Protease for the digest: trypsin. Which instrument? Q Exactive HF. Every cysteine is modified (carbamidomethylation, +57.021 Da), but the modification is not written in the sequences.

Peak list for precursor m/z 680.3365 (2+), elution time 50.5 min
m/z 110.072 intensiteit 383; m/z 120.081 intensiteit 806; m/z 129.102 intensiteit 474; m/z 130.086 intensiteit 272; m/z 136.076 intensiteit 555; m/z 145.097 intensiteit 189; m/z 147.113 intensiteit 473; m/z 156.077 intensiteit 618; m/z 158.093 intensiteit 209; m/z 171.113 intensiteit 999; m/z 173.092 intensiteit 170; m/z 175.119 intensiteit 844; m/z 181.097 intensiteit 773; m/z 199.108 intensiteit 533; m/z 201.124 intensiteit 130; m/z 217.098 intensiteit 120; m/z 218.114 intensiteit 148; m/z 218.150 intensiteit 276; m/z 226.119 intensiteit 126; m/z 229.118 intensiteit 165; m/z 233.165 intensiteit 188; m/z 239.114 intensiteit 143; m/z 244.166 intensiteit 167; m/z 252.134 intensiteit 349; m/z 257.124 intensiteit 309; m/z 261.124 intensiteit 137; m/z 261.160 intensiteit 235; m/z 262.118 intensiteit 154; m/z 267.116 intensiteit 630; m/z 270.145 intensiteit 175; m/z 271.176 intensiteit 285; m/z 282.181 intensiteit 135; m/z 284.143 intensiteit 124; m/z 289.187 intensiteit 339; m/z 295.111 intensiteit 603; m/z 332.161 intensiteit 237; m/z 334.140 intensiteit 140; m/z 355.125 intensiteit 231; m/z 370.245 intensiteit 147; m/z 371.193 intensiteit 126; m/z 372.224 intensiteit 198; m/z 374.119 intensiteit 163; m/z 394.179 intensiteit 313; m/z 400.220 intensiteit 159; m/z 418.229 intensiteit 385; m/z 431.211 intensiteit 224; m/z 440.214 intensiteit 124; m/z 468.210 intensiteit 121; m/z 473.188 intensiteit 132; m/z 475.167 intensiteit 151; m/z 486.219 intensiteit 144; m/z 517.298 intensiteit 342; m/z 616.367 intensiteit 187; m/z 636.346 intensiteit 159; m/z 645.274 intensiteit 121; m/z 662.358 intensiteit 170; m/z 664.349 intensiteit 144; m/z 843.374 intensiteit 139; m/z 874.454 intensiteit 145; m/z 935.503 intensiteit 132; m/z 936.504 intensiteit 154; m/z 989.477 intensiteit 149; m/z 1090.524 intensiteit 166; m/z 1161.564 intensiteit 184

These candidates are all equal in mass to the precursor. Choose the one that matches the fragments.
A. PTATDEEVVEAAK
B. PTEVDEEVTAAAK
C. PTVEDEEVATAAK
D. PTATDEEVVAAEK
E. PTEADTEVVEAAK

Best fit: A
A count of matched b and y ions gives 15 for A, 5 for B, 5 for C, 13 for D and 9 for E.

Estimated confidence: near certain, 99%
Annotated peaks:
129.102 y(1)-H2O+
130.086 y(1)-NH3+
147.113 y(1)+
171.113 a(2)+
181.097 b(2)-H2O+
199.108 b(2)+
201.124 y(2)-NH3+
218.150 y(2)+
252.134 b(3)-H2O+
270.145 b(3)+
271.176 y(3)-H2O+
289.187 y(3)+
371.193 b(4)+
374.119 internal DEE
400.220 y(4)-H2O+
418.229 y(4)+
468.210 b(5)-H2O+
473.188 internal DEEV
475.167 internal TDEE
486.219 b(5)+
517.298 y(5)+
616.367 y(6)+
843.374 b(8)+
874.454 y(8)+
989.477 y(9)+
1090.524 y(10)+
1161.564 y(11)+